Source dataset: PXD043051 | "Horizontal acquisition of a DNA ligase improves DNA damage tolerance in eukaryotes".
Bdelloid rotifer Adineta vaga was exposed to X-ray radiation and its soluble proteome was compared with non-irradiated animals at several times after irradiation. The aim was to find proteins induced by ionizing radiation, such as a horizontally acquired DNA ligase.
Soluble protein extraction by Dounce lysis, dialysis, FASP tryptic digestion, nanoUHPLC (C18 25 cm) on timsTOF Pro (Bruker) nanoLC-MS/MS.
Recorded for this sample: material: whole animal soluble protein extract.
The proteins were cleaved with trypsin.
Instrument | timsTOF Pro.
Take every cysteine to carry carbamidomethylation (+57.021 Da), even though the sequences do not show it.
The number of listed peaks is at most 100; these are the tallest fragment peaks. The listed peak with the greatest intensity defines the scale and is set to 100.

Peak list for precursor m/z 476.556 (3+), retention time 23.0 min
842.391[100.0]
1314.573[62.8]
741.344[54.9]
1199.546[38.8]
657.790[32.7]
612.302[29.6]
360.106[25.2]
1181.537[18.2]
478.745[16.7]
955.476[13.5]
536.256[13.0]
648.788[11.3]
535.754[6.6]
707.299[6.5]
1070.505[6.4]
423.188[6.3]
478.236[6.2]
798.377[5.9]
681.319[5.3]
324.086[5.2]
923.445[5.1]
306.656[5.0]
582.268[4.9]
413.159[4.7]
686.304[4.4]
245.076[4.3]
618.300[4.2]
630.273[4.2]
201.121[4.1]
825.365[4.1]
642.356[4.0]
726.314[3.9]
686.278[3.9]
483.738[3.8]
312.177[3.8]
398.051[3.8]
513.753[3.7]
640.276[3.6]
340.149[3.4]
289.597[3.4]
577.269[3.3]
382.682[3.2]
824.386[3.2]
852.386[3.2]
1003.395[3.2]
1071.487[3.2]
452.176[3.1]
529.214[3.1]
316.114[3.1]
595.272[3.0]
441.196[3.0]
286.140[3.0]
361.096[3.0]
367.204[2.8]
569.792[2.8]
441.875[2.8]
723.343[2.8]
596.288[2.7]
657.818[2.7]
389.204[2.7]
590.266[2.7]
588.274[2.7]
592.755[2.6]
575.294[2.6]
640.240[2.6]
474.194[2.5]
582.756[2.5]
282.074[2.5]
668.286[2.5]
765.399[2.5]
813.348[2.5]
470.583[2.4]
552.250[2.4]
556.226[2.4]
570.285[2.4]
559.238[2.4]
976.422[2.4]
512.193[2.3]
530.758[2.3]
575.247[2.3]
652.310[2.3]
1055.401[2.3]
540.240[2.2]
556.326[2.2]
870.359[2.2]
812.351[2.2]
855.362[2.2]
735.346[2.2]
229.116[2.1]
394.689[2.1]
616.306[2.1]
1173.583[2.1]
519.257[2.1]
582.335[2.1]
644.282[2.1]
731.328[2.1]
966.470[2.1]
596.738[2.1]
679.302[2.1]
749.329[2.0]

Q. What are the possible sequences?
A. {"LDEDITEHYHR": "very strong, 99%"}

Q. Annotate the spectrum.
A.
- 842.391: y6
- 1314.573: y10
- 741.344: y5
- 1199.546: y9
- 657.790: y10²⁺
- 612.302: y4
- 360.106: internal DED
- 1181.537: y9-H2O
- 955.476: y7
- 648.788: y10-H2O²⁺
- 535.754: y8²⁺
- 1070.505: y8
- 478.236: y7²⁺
- 306.656: y4²⁺
- 245.076: internal DE
- 201.121: a2
- 825.365: y6-NH3
- 312.177: y2
- 340.149: b3-H2O
- 824.386: y6-H2O
- 595.272: y4-NH3
- 229.116: b2

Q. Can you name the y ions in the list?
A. y2, y4, y5, y6, y7, y8, y9 and y10.

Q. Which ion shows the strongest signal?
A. Peak m/z 842.391 -> y6: the last 6 residues (TEHYHR), charge 1+.